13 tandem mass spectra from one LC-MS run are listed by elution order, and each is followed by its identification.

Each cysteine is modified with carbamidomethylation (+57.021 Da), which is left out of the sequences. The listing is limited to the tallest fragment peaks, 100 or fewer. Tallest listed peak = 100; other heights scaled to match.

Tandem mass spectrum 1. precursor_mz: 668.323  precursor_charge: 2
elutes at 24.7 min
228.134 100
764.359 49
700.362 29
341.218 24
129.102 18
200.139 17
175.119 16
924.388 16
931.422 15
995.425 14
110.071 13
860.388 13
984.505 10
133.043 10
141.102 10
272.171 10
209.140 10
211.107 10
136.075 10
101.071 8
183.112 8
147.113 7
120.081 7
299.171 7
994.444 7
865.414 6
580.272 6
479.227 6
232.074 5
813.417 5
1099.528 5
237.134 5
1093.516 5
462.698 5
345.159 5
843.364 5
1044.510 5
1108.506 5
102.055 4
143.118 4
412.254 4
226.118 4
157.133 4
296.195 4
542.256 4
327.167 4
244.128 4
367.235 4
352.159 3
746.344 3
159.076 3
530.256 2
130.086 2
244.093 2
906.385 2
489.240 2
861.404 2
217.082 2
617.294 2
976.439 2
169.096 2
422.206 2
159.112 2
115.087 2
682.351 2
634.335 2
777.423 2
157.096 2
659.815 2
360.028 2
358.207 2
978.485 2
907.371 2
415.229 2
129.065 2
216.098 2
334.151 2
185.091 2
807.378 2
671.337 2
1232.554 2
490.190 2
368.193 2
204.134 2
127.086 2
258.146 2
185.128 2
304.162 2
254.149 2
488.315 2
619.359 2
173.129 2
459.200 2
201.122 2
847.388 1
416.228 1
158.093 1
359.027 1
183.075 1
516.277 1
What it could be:
#1 INIACPSTGM[+15.9949]QK	99%
Marked peaks:
101.071  imm. Q
129.102  y1-H2O
130.086  y1-NH3
133.043  imm. C(cam)
147.113  y1
157.096  int(PS-CO)
157.133  int(IA-CO)
159.076  int(TG)
185.091  int(PS)
185.128  int(IA)
200.139  a2
211.107  b2-NH3
228.134  b2
232.074  int(AC)
258.146  y2-NH3
299.171  int(NIA)
341.218  b3
345.159  int(IAC)
358.207  y3-CH4SO
412.254  b4
415.229  y4-CH4SO
422.206  y3
459.200  int(NIAC)
462.698  y8^2
479.227  y4
516.277  y5-CH4SO
580.272  y5
659.815  precursor-NH3^2
700.362  y7-CH4SO
746.344  y7-H2O
764.359  y7
860.388  y8-CH4SO
906.385  y8-H2O
907.371  y8-NH3
924.388  y8
931.422  y9-CH4SO
995.425  y9
1044.510  y10-CH4SO
1108.506  y10

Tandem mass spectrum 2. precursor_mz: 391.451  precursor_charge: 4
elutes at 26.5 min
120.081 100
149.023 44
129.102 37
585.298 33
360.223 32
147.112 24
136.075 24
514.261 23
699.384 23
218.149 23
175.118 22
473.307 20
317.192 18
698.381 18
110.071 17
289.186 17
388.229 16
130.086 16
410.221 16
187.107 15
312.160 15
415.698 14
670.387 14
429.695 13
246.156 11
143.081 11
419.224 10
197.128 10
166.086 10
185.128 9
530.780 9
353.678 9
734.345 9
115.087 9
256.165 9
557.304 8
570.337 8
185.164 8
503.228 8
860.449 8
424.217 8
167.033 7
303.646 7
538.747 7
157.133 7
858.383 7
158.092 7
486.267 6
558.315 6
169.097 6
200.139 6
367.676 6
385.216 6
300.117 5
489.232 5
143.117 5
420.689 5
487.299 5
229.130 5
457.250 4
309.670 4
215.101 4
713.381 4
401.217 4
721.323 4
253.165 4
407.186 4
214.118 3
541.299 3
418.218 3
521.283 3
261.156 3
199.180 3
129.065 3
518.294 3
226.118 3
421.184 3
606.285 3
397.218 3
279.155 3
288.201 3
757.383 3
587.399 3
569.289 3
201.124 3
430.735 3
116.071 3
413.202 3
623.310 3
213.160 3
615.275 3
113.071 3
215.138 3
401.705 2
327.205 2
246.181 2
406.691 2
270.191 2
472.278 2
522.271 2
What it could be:
#1 SNDRFTHFAVAAAR	99%
Marked peaks:
110.071  imm. H
120.081  imm. F
158.092  y1-NH3
175.118  y1
214.118  int(AAA)
229.130  y2-NH3
246.156  y2
317.192  y3
388.229  y4
420.689  b7-H2O^2
421.184  b7-NH3^2
429.695  b7^2
487.299  y5
503.228  b8^2
538.747  b9^2
721.323  b6
858.383  b7
Looks chimeric with: IRDEALLAAAK, 3+, precursor 390.90. Ions: y1 147.112, y2 218.149, b2 270.191, y3 289.186, y4 360.223, b3 385.216, y5 473.307, b4 514.261, b5 585.298, b6 698.381

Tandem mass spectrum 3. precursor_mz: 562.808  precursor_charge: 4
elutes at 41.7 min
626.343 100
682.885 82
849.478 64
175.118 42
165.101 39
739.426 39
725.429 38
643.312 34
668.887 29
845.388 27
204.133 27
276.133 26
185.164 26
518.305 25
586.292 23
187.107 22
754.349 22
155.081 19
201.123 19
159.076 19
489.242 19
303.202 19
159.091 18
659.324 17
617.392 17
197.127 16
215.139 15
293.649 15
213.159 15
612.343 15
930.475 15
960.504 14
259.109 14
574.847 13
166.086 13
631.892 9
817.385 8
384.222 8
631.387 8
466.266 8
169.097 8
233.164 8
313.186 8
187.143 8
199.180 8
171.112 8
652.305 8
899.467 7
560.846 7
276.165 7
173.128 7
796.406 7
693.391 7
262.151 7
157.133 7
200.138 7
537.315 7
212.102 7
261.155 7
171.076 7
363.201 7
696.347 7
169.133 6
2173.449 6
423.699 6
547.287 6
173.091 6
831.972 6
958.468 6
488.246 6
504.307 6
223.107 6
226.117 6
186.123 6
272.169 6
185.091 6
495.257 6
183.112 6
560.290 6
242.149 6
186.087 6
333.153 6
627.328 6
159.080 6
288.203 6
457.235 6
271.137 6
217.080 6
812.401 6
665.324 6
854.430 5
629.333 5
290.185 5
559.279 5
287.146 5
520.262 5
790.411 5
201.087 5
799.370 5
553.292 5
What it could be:
#1 TDGRPLNVRIELLQGPNNNK	90%
Marked peaks:
217.080  b2
261.155  y2
293.649  y5^2
489.242  y4
586.292  y5
626.343  b11^2
643.312  y6
682.885  b12^2
739.426  b13^2
754.349  y7-NH3
831.972  b15^2

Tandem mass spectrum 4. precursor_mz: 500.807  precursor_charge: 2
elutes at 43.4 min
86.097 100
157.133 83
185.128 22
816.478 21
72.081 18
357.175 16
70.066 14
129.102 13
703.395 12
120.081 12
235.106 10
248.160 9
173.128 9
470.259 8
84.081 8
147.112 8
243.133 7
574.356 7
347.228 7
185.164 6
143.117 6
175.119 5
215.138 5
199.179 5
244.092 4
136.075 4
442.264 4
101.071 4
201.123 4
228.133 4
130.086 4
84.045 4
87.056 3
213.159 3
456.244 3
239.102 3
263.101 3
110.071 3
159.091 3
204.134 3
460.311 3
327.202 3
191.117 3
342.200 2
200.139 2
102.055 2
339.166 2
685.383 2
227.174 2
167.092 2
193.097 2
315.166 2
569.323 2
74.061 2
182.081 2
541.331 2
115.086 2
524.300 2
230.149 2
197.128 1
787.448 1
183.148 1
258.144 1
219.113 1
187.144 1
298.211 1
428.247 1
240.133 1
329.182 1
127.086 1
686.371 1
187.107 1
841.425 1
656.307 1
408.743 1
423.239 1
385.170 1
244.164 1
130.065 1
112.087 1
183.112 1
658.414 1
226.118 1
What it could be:
#1 AILENLVTK	99%
Marked peaks:
72.081  imm. V
74.061  imm. T
84.045  imm. E-H2O
84.081  imm. K-NH3
86.097  imm. L/I
87.056  imm. N
102.055  imm. E
129.102  y1-H2O
130.086  y1-NH3
147.112  y1
157.133  a2
173.128  int(VT-CO)
183.112  int(VT-H2O)
185.128  b2
185.164  int(LV-CO)
199.179  int(IL-CO)
200.139  int(NL-CO)
201.123  int(VT)
213.159  int(LV)
215.138  int(LE-CO)
227.174  int(IL)
228.133  int(NL)
230.149  y2-H2O
243.133  int(LE)
244.092  int(EN)
248.160  y2
298.211  b3
327.202  int(NLV)
339.166  int(LEN-H2O)
347.228  y3
357.175  int(LEN)
408.743  y7^2
428.247  int(NLVT)
456.244  int(ENLV)
460.311  y4
470.259  int(ILEN)
574.356  y5
685.383  y6-H2O
686.371  y6-NH3
703.395  y6
816.478  y7

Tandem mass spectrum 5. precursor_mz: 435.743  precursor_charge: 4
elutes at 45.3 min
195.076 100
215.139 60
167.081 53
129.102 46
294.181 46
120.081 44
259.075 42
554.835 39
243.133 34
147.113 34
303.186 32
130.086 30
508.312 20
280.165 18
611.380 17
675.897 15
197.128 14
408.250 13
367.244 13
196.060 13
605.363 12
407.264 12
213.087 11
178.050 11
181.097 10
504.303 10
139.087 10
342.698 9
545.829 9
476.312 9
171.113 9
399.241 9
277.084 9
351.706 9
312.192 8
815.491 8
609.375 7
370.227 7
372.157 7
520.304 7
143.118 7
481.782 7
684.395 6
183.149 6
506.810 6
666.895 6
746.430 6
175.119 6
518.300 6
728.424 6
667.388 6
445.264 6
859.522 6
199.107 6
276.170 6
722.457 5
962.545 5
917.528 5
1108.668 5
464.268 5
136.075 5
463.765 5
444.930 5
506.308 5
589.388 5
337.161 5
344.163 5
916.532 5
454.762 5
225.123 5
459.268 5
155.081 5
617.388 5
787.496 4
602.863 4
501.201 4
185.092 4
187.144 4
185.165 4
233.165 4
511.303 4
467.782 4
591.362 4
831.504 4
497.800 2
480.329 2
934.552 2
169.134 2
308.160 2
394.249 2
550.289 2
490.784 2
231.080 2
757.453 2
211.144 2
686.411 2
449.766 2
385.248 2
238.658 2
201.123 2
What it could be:
#1 EM[+15.9949]IELPLRHPTLFK	99%
Marked peaks:
120.081  imm. F
129.102  y1-H2O
130.086  y1-NH3
147.113  y1
213.087  b2-CH4SO
259.075  b2-H2O
276.170  y2-H2O
277.084  b2
294.181  y2
303.186  y5^2
312.192  int(PTL)
367.244  int(PLR)
370.227  y9^3
372.157  b3-H2O
407.264  y3
449.766  y7^2
480.329  int(LPLR)
501.201  b4-H2O
504.303  int(PLRH)
506.308  y8^2
506.810  y8^2+i
508.312  y4
545.829  y9-H2O^2
554.835  y9^2
602.863  y10-NH3^2
605.363  y5
611.380  y10^2
666.895  y11-H2O^2
667.388  y11-NH3^2
675.897  y11^2
1108.668  y9

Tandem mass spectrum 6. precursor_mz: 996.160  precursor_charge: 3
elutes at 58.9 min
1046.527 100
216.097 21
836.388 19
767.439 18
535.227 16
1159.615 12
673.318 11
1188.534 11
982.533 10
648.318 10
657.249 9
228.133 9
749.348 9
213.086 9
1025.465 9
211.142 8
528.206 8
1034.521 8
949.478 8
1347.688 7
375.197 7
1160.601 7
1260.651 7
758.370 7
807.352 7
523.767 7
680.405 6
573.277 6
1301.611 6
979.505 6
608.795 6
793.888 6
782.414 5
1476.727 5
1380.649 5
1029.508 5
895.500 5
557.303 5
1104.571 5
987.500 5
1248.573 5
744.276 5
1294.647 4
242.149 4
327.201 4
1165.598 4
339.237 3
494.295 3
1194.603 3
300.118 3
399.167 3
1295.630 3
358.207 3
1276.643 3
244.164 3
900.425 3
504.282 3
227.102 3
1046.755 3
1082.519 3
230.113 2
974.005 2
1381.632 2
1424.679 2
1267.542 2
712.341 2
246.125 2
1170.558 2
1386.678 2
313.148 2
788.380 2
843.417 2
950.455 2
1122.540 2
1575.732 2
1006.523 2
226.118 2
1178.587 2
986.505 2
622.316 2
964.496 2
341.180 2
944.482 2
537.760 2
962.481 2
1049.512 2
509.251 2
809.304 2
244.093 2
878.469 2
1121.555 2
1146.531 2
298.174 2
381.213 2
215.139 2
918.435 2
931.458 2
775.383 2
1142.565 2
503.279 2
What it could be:
#1 AHSGHM[+15.9949]GLPLGAAEIGAVLYGSQMTYNPK	90%
Marked peaks:
244.164  y2
341.180  y3-NH3
358.207  y3
509.251  b10^2
537.760  b11^2
573.277  b12^2
608.795  b13^2
622.316  y5
673.318  b14^2
758.370  b16^2
793.888  b17^2
807.352  b8
843.417  b18^2
1025.465  y9
1188.534  y10
1301.611  y11
Looks chimeric with: SQPIKNNLSPDWEESTLPLSTLCGGNK, 3+, precursor 995.83. Ions: b2 216.097, b3 313.148, y4 375.197, y5 535.227, b7 782.414, y8 836.388, b8 895.500, y9 949.478, y10 1046.527, y11 1159.615, b11 1194.603, y12 1260.651, y13 1347.688, y14 1476.727

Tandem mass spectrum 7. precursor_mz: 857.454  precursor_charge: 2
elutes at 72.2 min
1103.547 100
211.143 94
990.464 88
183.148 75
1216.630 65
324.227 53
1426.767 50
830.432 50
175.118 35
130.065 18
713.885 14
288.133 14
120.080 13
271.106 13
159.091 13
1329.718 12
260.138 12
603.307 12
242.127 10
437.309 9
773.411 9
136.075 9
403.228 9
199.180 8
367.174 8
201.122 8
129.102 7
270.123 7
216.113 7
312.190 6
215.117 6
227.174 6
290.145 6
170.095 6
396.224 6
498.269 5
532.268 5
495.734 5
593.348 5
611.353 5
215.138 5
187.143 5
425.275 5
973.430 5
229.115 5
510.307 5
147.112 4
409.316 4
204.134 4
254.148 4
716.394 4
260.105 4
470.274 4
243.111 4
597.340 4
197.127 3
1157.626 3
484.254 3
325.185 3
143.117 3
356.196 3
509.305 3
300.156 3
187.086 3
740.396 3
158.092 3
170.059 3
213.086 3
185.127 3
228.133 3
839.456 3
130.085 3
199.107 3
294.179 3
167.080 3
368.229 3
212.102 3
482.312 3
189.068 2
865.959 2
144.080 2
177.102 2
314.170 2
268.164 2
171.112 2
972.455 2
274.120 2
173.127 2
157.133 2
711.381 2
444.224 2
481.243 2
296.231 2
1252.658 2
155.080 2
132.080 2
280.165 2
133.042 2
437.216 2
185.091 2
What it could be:
#1 WTPIILCGGLAEIDR	99%
Marked peaks:
133.042  imm. C(cam)
143.117  int(GL-CO)
157.133  int(LA-CO)
158.092  y1-NH3
159.091  imm. W
171.112  int(GL)
175.118  y1
183.148  int(PI-CO)
185.127  int(LA)
199.107  int(TP)
199.180  int(II-CO)
211.143  int(PI)
227.174  int(II)
228.133  int(GGL)
260.138  a2
270.123  b2-H2O
274.120  int(LC)
288.133  b2
290.145  y2
294.179  int(TPI-H2O)
312.190  int(TPI)
314.170  int(LAE)
324.227  int(PII)
367.174  b3-H2O
403.228  y3
425.275  int(TPII)
437.309  int(PIIL)
444.224  int(ILCG)
470.274  a4
495.734  y9^2
498.269  b4
532.268  y4
593.348  b5-H2O
597.340  int(PIILC)
603.307  y5
611.353  b5
713.885  y13^2
716.394  y6
773.411  y7
830.432  y8
972.455  y9-H2O
973.430  y9-NH3
990.464  y9
1103.547  y10
1216.630  y11
1329.718  y12
1426.767  y13

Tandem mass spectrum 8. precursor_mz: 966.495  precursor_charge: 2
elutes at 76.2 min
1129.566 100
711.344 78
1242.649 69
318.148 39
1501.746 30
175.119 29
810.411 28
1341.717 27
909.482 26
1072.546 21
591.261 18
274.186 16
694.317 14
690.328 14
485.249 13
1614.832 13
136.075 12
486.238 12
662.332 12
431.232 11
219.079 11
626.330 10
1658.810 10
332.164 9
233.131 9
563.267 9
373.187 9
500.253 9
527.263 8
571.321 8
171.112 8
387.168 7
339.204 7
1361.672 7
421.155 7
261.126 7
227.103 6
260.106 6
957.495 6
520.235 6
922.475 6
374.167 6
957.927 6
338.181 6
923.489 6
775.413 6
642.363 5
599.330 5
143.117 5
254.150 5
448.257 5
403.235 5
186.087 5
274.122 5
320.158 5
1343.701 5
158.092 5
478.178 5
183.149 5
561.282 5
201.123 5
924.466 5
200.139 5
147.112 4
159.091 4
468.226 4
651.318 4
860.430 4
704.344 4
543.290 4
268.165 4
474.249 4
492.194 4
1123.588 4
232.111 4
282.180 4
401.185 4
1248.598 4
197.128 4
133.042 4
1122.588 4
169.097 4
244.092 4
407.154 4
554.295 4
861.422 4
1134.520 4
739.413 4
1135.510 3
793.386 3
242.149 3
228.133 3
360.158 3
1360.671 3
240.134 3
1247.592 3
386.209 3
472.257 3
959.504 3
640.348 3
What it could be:
#1 VAM[+15.9949]LCVIGYVVPEFYR	99%
Marked peaks:
133.042  imm. C(cam)
136.075  imm. Y
143.117  a2
158.092  y1-NH3
171.112  b2
175.119  y1
197.128  int(VP)
219.079  int(AM[+15.9949])
227.103  int(PE)
232.111  int(CV-CO)
233.131  int(M[+15.9949]L-CO)
254.150  b3-CH4SO
260.106  int(CV)
261.126  int(M[+15.9949]L)
274.122  int(LC)
318.148  b3
320.158  int(GYV)
332.164  int(AM[+15.9949]L)
338.181  y2
373.187  int(LCV)
374.167  int(PEF)
403.235  a4
421.155  int(M[+15.9949]LC)
431.232  b4
468.226  y3-NH3
485.249  y3
492.194  int(AM[+15.9949]LC)
527.263  b5-CH4SO
563.267  a5
591.261  b5
626.330  b6-CH4SO
662.332  a6
690.328  b6
694.317  y5-NH3
711.344  y5
739.413  b7-CH4SO
793.386  y6-NH3
810.411  y6
860.430  b8
909.482  y7
959.504  b9-CH4SO
1072.546  y8
1129.566  y9
1242.649  y10
1341.717  y11
1501.746  y12
1614.832  y13

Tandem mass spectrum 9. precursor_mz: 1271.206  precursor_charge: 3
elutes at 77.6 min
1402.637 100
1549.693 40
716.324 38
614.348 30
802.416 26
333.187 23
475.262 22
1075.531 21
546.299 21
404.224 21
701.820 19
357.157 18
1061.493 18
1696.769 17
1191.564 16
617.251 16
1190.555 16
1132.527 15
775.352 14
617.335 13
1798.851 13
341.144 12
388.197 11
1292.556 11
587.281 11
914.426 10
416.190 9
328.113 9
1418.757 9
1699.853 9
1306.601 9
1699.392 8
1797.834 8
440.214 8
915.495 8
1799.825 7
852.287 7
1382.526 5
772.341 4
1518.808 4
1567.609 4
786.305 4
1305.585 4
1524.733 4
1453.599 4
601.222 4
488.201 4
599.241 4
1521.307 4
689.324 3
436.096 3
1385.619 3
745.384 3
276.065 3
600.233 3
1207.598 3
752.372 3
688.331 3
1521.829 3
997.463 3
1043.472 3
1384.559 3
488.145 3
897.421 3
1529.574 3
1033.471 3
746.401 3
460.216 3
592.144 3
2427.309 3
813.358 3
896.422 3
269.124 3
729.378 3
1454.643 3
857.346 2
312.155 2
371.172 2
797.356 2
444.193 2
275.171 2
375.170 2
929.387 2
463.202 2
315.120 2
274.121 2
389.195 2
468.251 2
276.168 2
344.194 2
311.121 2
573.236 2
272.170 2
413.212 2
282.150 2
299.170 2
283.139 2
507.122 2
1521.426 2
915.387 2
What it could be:
#1 VPDQFEPTFACCDSSCLTFFPDDCLGQAAAAGTR	99%
Marked peaks:
274.121  int(CL)
276.065  int(CD)
276.168  y2
299.170  int(LGQ)
312.155  b3
328.113  int(PDD)
333.187  y3
341.144  int(PDQ)
357.157  int(CLT-H2O)
375.170  int(CLT)
404.224  y4
436.096  int(CCD)
440.214  b4
475.262  y5
488.145  int(PDDC)
546.299  y6
587.281  b5
617.251  int(PDQFE)
617.335  y7
688.331  a6
701.820  y14^2
716.324  b6
745.384  y8
775.352  y15^2
802.416  y9
896.422  b8-H2O
897.421  b8-H2O+i
914.426  b8
915.495  y10
1043.472  b9-H2O
1061.493  b9
1075.531  y11
1132.527  b10
1190.555  y12
1191.564  y12+i
1292.556  b11
1305.585  y13
1385.619  y14-NH3
1402.637  y14
1549.693  y15
1567.609  b13
1696.769  y16
1797.834  y17
1798.851  y17+i

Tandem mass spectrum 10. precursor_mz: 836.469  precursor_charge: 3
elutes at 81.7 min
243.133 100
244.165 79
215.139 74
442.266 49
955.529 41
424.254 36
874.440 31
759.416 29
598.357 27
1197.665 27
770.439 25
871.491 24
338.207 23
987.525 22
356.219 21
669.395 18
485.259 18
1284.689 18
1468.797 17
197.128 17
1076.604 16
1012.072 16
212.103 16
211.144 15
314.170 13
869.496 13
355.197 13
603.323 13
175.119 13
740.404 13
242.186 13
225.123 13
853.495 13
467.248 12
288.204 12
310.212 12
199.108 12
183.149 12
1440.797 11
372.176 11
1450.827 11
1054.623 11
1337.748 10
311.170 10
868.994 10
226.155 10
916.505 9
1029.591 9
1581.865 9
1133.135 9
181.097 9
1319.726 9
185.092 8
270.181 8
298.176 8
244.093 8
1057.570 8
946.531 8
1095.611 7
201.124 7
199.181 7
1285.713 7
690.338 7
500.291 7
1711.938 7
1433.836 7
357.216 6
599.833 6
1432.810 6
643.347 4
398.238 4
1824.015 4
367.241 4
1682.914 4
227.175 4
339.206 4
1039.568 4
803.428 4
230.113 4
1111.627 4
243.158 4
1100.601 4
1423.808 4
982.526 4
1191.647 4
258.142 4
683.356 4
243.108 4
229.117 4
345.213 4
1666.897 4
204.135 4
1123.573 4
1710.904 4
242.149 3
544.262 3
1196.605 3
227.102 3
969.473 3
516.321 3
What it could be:
#1 ELIELPLRFPELWTTAGVPTPK	99%
Marked peaks:
181.097  int(PT-H2O)
183.149  int(LP-CO)
197.128  int(VP)
199.108  int(PT)
199.181  int(LI-CO)
211.144  int(LP)
212.103  int(TAG-H2O)
215.139  a2
225.123  b2-H2O
226.155  y2-H2O
227.102  int(PE)
227.175  int(LI)
230.113  int(TAG)
243.133  b2
244.165  y2
298.176  int(VPT)
338.207  b3-H2O
345.213  y3
355.197  int(GVPT)
356.219  b3
424.254  y4-H2O
442.266  y4
467.248  b4-H2O
485.259  b4
598.357  y6
669.395  y7
770.439  y8
869.496  b14^2
871.491  y9
946.531  b16-H2O^2
955.529  b16^2
1012.072  y18^2
1039.568  y10-H2O
1057.570  y10
1076.604  y19^2
1133.135  y20^2
1319.726  b11-H2O
1337.748  b11
1432.810  b12-H2O
1450.827  b12
1682.914  y15-NH3
Looks chimeric with: ESDLVVLLISDAAQAK, 2+, precursor 836.46. Ions: b5 544.262, y7 690.338, y8 803.428, y9 916.505, y10 1029.591

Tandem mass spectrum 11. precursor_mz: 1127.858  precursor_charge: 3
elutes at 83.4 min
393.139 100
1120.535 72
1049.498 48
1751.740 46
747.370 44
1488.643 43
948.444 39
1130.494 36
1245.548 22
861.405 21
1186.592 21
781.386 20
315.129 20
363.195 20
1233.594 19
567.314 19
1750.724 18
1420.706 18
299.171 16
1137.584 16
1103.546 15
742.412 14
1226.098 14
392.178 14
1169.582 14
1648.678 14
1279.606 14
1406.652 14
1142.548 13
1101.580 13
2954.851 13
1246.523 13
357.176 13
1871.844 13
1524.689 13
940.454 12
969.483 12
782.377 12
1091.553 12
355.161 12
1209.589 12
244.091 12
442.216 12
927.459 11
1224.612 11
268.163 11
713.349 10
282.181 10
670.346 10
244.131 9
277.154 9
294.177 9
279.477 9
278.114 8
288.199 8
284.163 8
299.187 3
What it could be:
#1 ANELSELEQQVEDYNAEWIATSNGQAQSTR	90%
Marked peaks:
315.129  b3
357.176  int(NEL)
363.195  y3
393.139  int(DYN)
747.370  y7
861.405  y8
948.444  y9
1049.498  y10
1120.535  y11
1142.548  b10
1233.594  y12

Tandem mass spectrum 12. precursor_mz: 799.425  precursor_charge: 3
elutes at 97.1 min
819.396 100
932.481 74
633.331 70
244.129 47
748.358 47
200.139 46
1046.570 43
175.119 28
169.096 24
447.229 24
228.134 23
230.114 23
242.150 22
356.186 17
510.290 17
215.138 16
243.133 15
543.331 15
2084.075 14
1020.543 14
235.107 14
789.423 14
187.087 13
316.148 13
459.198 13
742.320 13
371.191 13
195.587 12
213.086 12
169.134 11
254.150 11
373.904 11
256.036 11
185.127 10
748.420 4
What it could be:
#1 NLQTPALLDAWQILADSVTNGR	90%
Marked peaks:
169.096  int(PA)
175.119  y1
185.127  int(AL)
200.139  a2
228.134  b2
230.114  int(QT)
242.150  int(LQ)
447.229  y4
510.290  int(PALLD)
633.331  y6
748.358  y7
819.396  y8
932.481  y9
1020.543  b10-NH3

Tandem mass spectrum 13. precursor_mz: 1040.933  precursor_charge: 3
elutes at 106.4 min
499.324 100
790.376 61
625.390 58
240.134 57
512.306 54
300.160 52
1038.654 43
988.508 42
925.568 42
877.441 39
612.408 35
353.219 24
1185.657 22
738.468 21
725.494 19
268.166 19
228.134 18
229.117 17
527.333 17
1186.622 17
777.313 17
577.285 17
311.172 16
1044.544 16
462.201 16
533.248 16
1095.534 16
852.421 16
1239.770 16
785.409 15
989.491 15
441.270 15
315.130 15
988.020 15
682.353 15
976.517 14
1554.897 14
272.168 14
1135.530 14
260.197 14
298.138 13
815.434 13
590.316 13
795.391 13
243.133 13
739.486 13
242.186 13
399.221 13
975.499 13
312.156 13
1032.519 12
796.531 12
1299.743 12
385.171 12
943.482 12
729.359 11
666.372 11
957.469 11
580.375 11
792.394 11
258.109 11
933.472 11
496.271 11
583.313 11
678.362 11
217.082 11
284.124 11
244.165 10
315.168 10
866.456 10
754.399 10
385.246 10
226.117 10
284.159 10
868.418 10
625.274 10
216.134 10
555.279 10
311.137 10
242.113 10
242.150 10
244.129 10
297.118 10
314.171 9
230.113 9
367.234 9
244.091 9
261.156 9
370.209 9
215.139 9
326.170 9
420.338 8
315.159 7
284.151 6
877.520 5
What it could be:
#1 LADIVLLSTSPGETAVSEVSILEALLPAAIK	90%
Marked peaks:
240.134  int(PAA)
242.113  int(SPG)
242.186  y2-H2O
260.197  y2
284.124  int(PGE)
300.160  b3
314.171  int(LEA)
353.219  int(LPAA)
385.171  int(PGET)
385.246  y4-NH3
399.221  int(ADIV)
441.270  int(DIVL)
499.324  y5
512.306  b5
555.279  int(PGETAV)
612.408  y6
625.390  b6
725.494  y7
738.468  b7
796.531  y8
925.568  y9
1038.654  y10

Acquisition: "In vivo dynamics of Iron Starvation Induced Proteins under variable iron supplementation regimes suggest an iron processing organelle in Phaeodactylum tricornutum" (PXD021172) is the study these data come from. The sample originates from Phaeodactylum tricornutum. Cells grown in Mf medium, then 3 days iron-deficient ± 1 µM Ga(III)-DFCH; sonication with digitonin, acetone precipitation, trypsin digestion, ZipTip desalting; nanoLC C18 50 cm, 2 h gradient, Q Exactive Plus, HCD Top20 DDA. Sample conditions: material: cells. Proteolysis: trypsin. Acquisition was done on Q Exactive Plus.